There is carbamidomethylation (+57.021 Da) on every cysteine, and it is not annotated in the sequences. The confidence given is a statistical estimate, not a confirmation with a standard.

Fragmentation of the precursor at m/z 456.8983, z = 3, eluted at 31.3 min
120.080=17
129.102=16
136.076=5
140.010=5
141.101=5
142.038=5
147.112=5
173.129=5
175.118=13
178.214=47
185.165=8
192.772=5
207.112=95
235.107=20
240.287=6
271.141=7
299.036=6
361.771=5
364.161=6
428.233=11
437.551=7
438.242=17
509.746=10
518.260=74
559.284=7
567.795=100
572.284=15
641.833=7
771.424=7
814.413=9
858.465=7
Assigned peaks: 175.118 = y1 +R; 438.242 = y6^2+; 518.260 = y7^2+ +C; 567.795 = y8^2+ +V; 235.107 = b2 +SF; 428.233 = y3-17; 771.424 = y5-17; 858.465 = y6-17; 509.746 = y7-17^2+; 559.284 = y8-17^2+; 207.112 = a2; 120.080 = Imm-F
Shortlist:
1) SFVCSTK(+114.04)NRR (90%)
Modified residues: a diglycine remnant of ubiquitin on K7
Calculated monoisotopic mass: 1367.6728 Da
Share of listed intensity explained: 69%
Cleavages seen: 4 of 9
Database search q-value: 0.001
Residues whose order the peaks leave open: S1-F2, S5-R9

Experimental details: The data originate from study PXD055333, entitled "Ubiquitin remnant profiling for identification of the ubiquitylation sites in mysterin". The sample under study is from Homo sapiens. Sample details: strain: HEK293T; material: cells; genotype: mysterin RING finger mutant (H4014N) overexpression; extract: K-ε-GG ubiquitin remnant peptide enrichment. Enzyme: trypsin. The peptide ions were fragmented by HCD; the mass spectrometer was Orbitrap Fusion Lumos.